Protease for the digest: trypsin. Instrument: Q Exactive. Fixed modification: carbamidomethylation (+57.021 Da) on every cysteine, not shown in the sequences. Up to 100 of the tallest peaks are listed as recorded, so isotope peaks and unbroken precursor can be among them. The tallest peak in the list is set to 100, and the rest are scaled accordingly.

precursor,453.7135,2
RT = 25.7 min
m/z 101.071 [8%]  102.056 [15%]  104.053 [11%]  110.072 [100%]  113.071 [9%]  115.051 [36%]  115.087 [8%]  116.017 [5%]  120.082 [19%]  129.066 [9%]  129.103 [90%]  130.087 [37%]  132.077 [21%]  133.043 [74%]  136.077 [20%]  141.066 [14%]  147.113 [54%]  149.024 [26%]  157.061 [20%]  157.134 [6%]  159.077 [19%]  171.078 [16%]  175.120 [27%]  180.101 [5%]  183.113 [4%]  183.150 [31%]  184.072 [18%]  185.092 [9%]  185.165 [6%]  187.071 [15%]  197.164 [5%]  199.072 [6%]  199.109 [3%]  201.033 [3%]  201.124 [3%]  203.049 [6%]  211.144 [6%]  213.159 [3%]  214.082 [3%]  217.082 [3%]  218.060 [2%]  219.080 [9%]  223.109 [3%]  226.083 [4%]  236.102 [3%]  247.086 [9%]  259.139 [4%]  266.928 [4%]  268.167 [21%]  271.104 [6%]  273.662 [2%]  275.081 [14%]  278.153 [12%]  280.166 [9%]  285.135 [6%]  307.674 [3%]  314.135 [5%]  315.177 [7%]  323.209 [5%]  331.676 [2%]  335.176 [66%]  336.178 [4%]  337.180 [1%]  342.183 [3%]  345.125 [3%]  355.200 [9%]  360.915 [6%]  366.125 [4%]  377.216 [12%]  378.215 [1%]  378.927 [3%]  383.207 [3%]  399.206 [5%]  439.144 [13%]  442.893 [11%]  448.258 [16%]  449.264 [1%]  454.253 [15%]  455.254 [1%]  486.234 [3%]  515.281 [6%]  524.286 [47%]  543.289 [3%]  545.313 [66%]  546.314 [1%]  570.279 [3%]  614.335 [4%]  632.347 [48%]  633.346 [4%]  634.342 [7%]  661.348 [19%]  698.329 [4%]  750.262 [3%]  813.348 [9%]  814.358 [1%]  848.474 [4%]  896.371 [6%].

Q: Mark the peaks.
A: 147.11 y1 +K, 278.15 y2 +M, 335.18 y3 +G, 448.26 y4 +I, 545.31 y5 +P, 632.35 y6 +S, 115.05 b2 +GG, 275.08 b3 +C, 129.10 y1-H2O, 130.09 y1-NH3, 614.34 y6-H2O, 307.67 y6-H2O++, 247.09 a3, 268.17 int PIG, 345.13 int CSP, 355.20 int SPIG, 399.21 int PIGM, 104.05 imm(M), 133.04 imm(C(cam)), 336.18 y3 M+1, 337.18 y3 M+2, 449.26 y4 M+1, 546.31 y5 M+1, 633.35 y6 M+1

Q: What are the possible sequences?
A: GGCSPIGMK (fairly confident); else GGCSPLGMK (doubtful)
These differ only by I and L, which have the same mass.

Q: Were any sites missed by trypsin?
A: None were missed.